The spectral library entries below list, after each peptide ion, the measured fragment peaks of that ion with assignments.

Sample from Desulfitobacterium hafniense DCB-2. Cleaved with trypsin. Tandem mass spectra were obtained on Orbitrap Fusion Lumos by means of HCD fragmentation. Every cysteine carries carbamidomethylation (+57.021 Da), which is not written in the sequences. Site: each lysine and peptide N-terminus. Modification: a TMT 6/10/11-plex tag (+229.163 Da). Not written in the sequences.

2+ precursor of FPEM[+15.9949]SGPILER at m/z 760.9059
230.172(100) [cleaved tag]
1080.575(76) [y10-CH4SO+]
728.909(66) [precursor-CH4SO++]
349.246(57) [a1+]
377.241(52) [b1+]
175.120(29) [y1+]
1298.681(23)
854.479(23) [y8-CH4SO+]
684.408(21) [y6+]
830.430(19) [b6-CH4SO+]
771.441(15) [y7+]
1302.689(14)
1301.691(14)
603.339(13) [b3+]
685.890(13)
575.343(12) [a3+]
1227.644(11)
779.410(10)
183.150(9)
227.104(8)
1040.569(8) [b8-CH4SO+]
894.429(7) [b6+]
983.521(7) [y9-CH4SO+]
400.222(7) [y3-NH3+]
1012.573(6)
517.338(6)
625.371(6)
176.161(6)
188.161(6)
627.387(6) [y5+]
310.142(6)
636.339(6)
186.154(5)
199.109(5)
173.151(5)
686.382(4)
994.538(4)
417.249(4) [y3+]
1063.550(4)
706.896(4)
243.135(4)
773.409(4) [b5-CH4SO+]
1281.657(4)
287.137(4) [y2-NH3+]
158.093(4) [y1-NH3+]
753.396(4)
664.335(4)
1144.574(3) [y10+]
304.164(3) [y2+]
269.126(3)
211.145(3)
667.382(3) [y6-NH3+]
1284.666(3)
474.295(3) [b2+]
116.071(3)
610.360(3) [y5-NH3+]
327.205(3)
268.167(3) [int. GPI]
1062.565(3)
719.398(3)
1129.551(3)
1282.682(3)
1153.653(3) [b9-CH4SO+]
215.140(3)
How sure: 99%

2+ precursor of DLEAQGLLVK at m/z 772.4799
587.327(100) [b3+]
376.278(91) [y1+]
345.199(90) [b1+]
843.445(89) [b6+]
956.530(79) [b7+]
230.171(78) [cleaved tag]
1069.615(50) [b8+]
786.424(50) [b5+]
658.364(50) [b4+]
475.347(46) [y2+]
758.538(43) [y5+]
588.431(38) [y3+]
458.284(35) [b2+]
1386.826(32)
572.400(31)
928.535(29) [a7+]
957.634(28) [y7+]
1385.828(26)
559.332(26) [a3+]
430.289(23) [a2+]
1168.683(22) [b9+]
758.428(18) [a5+]
1389.834(18)
886.597(17) [y6+]
1388.836(16)
273.213(16)
675.391(15)
701.516(14) [y4+]
1199.762(13) [y9+]
1086.678(13) [y8+]
630.369(12) [a4+]
869.571(9) [y6-NH3+]
1314.789(9)
188.160(9)
763.968(8) [precursor-NH3++]
763.475(8) [precursor-H2O++]
1041.620(7) [a8+]
176.160(6)
1368.807(6)
248.182(5)
299.173(5) [int. QGL]
186.154(5)
173.150(5)
284.198(5) [int. GLL]
911.507(5)
939.504(4) [b7-NH3+]
1371.815(4)
243.135(4) [int. LE]
257.125(4) [int. AQG]
230.177(4)
1052.589(3) [b8-NH3+]
1186.694(3)
868.585(3)
938.519(3) [b7-H2O+]
815.450(3) [a6+]
247.198(3)
825.436(3) [b6-H2O+]
331.256(3)
370.210(3) [int. AQGL]
499.254(3)
200.104(3) [int. AQ]
799.455(3)
1140.688(3) [a9+]
1068.663(3) [y8-H2O+]
How sure: 99%

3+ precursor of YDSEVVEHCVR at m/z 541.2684
724.338(100) [b4+]
230.171(45) [cleaved tag]
700.321(44) [y5+]
571.279(42) [y4+]
178.252(40)
696.343(38) [a4+]
823.406(33) [b5+]
434.219(30) [y3+]
595.295(29) [b3+]
508.263(28) [b2+]
799.390(27) [y6+]
175.119(25) [y1+]
110.072(25) [imm H]
286.143(14) [y4++]
376.277(14)
102.055(13) [imm E]
795.409(12) [a5+]
488.258(11)
359.214(9)
136.076(9) [imm Y]
417.191(9) [y3-NH3+]
682.311(9) [y5-H2O+]
393.235(8) [b1+]
577.285(8) [b3-H2O+]
460.263(8)
922.474(7) [b6+]
341.659(7) [y5-H2O++]
298.098(7) [int. HC]
232.112(7) [int. CV-CO]
249.099(7) [int. EH-H2O]
267.110(7) [int. EH]
427.141(7) [int. EHC]
274.188(6) [y2+]
331.219(6)
898.460(6) [y7+]
473.330(6)
1052.523(6)
415.296(6)
273.213(6)
447.314(6)
567.299(5) [a3+]
221.104(5)
402.258(5)
430.288(5)
358.231(5)
723.332(4)
201.124(4)
706.325(4) [b4-H2O+]
230.179(4)
409.129(4) [int. EHC-H2O]
532.812(4)
366.178(4) [int. VEH]
923.541(4)
171.150(4)
475.346(4)
301.245(3)
260.107(3) [int. CV]
414.290(3)
343.255(3)
213.088(3)
400.702(3)
547.361(3)
554.251(3) [y4-NH3+]
485.329(3)
How sure: 99%